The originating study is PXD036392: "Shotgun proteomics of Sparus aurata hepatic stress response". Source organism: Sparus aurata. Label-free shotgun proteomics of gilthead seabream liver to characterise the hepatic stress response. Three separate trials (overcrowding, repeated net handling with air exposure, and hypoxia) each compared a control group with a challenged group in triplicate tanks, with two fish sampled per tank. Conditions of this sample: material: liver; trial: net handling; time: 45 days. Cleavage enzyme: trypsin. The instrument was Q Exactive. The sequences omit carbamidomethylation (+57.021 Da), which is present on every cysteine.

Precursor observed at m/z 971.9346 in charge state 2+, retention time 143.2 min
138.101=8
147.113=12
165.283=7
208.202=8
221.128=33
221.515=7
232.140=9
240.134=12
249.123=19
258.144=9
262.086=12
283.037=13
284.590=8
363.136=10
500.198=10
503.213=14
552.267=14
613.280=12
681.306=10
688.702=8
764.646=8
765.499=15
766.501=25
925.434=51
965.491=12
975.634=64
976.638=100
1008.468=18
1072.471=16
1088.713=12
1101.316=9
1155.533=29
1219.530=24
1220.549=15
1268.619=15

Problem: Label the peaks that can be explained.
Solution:
* 925.434 = y7
* 221.128 = a2
* 1155.533 = y9-CH4SO
* 1219.530 = y9
* 249.123 = b2
* 1008.468 = y8-CH4SO
* 1072.471 = y8
* 1268.619 = y10-CH4SO
* 552.267 = y4
* 503.213 = internal PFEE
* 147.113 = y1
* 681.306 = y5
* 258.144 = y2-H2O

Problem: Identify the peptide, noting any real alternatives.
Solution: TFTCTLFM[+15.9949]PFEEFEK
Posterior probability: 0.99

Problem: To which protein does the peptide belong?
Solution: Kynurenine 3-monooxygenase (KMO, A0A671TTI4), residues 225 to 239.

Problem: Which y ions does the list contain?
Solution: y1, y4, y5, y7, y8 and y9.

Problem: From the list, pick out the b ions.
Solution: b2.